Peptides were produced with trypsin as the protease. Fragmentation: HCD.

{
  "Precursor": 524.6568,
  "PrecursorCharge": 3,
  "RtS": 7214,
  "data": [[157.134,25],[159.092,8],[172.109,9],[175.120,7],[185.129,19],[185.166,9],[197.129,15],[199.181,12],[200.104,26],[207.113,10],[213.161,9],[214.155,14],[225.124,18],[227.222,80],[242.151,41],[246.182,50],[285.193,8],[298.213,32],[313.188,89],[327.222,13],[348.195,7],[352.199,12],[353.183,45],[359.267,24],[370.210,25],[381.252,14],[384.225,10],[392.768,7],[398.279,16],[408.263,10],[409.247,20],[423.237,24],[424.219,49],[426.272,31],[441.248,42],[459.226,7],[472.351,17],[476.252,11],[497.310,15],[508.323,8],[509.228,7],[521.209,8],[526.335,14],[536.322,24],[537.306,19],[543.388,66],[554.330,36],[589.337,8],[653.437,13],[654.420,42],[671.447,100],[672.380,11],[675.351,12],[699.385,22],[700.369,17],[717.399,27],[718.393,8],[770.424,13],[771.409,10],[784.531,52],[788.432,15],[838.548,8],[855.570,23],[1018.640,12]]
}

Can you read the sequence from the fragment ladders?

The precursor is at m/z 524.6568, its charge is 3+, and its neutral mass is 1570.949 Da.

Starting from water plus a proton (19.018), the y series reads from the C-terminus:
y2 246.182: +227.164 = tentatively K + V, order unknown
y3 359.267: +113.085 = L/I
y4 472.351: +113.084 = L/I
y5 543.388: +71.037 = A
y6 671.447: +128.059 = Q
y7 784.531: +113.084 = L/I
y8 855.570: +71.039 = A
y9 1018.640: +163.070 = Y
From: last y ion; to: whole peptide (MH+); difference: 553.32 = a stretch that the mass alone does not identify

Reading the b ions from the N-terminus, with a proton (1.007) as the start:
b2 242.151: +241.144 = tentatively L/I + Q, order unknown
b3 370.210: +128.059 = Q
b4 441.248: +71.038 = A
b5 554.330: +113.082 = L/I
b6 717.399: +163.069 = Y
b7 788.432: +71.033 = A

What the steps support is [241.144]QALYALQALL[227.164]; they leave the rest open. I and L are not distinguished.

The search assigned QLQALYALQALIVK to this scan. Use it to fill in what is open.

- QL: calculated 241.143, observed 241.144
- VK: calculated 227.163, observed 227.164
Whole peptide: calculated 1570.945 Da, measured 1570.949.

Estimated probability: 99%
Ion assignments: [(157.134, "AL-CO internal"), (172.109, "QA-CO internal"), (185.129, "AL internal"), (185.166, "IV-CO internal"), (200.104, "QA internal"), (213.161, "IV internal"), (214.155, "a2+"), (225.124, "b2-NH3+"), (242.151, "b2+"), (246.182, "y2+"), (298.213, "ALI internal"), (313.188, "LQA internal"), (348.195, "ALY internal"), (352.199, "b3-H2O+"), (353.183, "b3-NH3+"), (359.267, "y3+"), (370.210, "b3+"), (384.225, "ALQA internal"), (392.768, "y7++"), (423.237, "b4-H2O+"), (424.219, "b4-NH3+"), (426.272, "LQAL internal"), (441.248, "b4+"), (472.351, "y4+"), (476.252, "QALY internal"), (526.335, "a5+"), (536.322, "b5-H2O+"), (537.306, "b5-NH3+"), (543.388, "y5+"), (554.330, "b5+"), (654.420, "y6-NH3+"), (671.447, "y6+"), (699.385, "b6-H2O+"), (700.369, "b6-NH3+"), (717.399, "b6+"), (770.424, "b7-H2O+"), (771.409, "b7-NH3+"), (784.531, "y7+"), (788.432, "b7+"), (838.548, "y8-NH3+"), (855.570, "y8+"), (1018.640, "y9+")]